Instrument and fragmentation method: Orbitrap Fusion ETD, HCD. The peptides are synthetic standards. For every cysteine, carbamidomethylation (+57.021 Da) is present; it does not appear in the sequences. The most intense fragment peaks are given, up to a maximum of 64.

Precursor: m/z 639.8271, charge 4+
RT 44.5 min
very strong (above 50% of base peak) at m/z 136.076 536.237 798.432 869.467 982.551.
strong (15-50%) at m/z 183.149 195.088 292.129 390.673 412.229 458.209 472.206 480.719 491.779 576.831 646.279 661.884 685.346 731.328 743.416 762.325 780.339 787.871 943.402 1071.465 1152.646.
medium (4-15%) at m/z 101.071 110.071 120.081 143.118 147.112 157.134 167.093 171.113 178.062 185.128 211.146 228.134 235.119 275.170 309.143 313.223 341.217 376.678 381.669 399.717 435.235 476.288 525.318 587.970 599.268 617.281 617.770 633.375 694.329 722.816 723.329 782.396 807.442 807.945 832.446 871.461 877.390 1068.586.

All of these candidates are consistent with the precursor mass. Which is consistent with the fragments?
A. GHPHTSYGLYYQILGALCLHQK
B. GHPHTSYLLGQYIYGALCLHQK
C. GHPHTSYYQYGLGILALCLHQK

Answer: C, GHPHTSYYQYGLGILALCLHQK.

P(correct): 0.99
Annotation: Q immonium = 101.071, H immonium = 110.071, Y immonium = 136.076, internal-GL-CO = 143.118, y1 = 147.112, internal-LA-CO = 157.134, a2 = 167.093, internal-GL = 171.113, internal-LA = 185.128, b2 = 195.088, internal-GLG = 228.134, internal-HP = 235.119, y2 = 275.170, internal-YQ = 292.129, b6^2 = 309.143, internal-GLGI = 341.217, b7-H2O^2 = 381.669, b7^2 = 390.673, y6^2 = 399.717, y3 = 412.229, y7^2 = 435.235, b8^2 = 472.206, y8^2 = 491.779, y4 = 525.318, b9^2 = 536.237, y10^2 = 576.831, b6-H2O = 599.268, b6 = 617.281, b10^2 = 617.770, y11^2 = 633.375, b11^2 = 646.279, y12^2 = 661.884, y5 = 685.346, b13-NH3^2 = 722.816, b13-NH3^2 M+1 = 723.329, b13^2 = 731.328, y13^2 = 743.416, b7-H2O = 762.325, b7 = 780.339, b14^2 = 787.871, y6 = 798.432, y14^2 = 807.442, y14^2 M+1 = 807.945, y7 = 869.467, b8 = 943.402, y8 = 982.551, b9 = 1071.465, y10 = 1152.646